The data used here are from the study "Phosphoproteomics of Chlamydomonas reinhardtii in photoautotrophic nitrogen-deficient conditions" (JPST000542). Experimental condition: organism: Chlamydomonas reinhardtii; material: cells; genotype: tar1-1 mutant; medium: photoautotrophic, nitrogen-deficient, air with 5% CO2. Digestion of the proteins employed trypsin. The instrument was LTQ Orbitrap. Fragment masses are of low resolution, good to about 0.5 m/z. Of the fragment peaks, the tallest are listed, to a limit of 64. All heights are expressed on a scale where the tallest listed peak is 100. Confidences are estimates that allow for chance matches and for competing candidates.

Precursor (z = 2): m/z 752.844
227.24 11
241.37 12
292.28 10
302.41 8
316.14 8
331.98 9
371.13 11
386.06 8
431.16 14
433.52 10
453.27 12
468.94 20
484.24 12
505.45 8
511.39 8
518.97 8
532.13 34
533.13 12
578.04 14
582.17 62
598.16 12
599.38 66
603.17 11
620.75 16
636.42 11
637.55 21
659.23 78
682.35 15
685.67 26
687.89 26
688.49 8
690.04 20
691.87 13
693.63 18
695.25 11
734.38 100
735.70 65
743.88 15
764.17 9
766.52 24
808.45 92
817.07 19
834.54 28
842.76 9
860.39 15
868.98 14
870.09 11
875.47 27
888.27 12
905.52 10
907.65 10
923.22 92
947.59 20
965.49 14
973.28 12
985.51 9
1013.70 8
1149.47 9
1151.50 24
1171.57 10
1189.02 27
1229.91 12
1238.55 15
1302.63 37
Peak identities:
371.13  y3-H3PO4
598.16  y4
599.38  y9-H2O(2+)
659.23  y10(2+)
743.88  precursor-H2O(2+)
1149.47  b10
Best hit: TSTDKRSMELT(ph)R 0.55
Observed mass: 1503.673 Da